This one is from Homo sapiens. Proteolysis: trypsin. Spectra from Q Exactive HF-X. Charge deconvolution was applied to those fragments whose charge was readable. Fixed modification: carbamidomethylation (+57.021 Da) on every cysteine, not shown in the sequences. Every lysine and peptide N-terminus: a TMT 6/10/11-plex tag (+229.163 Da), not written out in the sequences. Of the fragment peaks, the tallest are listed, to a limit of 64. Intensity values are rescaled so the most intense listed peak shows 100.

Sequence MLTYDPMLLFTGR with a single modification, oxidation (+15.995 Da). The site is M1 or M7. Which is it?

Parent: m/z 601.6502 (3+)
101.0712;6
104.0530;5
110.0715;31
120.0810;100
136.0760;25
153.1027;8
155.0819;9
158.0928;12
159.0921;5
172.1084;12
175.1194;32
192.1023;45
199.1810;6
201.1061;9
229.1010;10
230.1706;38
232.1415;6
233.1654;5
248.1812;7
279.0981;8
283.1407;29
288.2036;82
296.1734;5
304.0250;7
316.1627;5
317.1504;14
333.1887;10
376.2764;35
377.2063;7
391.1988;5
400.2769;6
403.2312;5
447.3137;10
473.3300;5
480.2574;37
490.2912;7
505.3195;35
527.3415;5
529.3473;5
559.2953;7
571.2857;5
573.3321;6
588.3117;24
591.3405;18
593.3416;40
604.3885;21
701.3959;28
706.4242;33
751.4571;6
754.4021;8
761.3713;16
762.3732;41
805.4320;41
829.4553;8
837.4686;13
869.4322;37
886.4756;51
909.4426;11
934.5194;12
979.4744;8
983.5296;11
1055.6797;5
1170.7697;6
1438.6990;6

The site turns out to be M1: M(ox)LTYDPMLLFTGR. b3 at 591.3405, y7 at 837.4686 and b5 at 869.4322: consistent with M1, not with M7.

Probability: 99%
Interpreted peaks: 104.0530 [Imm-M], 120.0810 [Imm-F], 136.0760 [Imm-Y], 158.0928 [y1-NH3], 175.1194 [y1], 230.1706 [cleaved tag], 232.1415 [y2], 316.1627 [y3-NH3], 333.1887 [y3], 377.2063 [b1], 480.2574 [y4], 490.2912 [b2], 527.3415 [b3-CH4SO], 573.3321 [b3-H2O], 591.3405 [b3], 593.3416 [y5], 706.4242 [y6], 754.4021 [b4], 805.4320 [b5-CH4SO], 837.4686 [y7], 869.4322 [b5], 934.5194 [y8]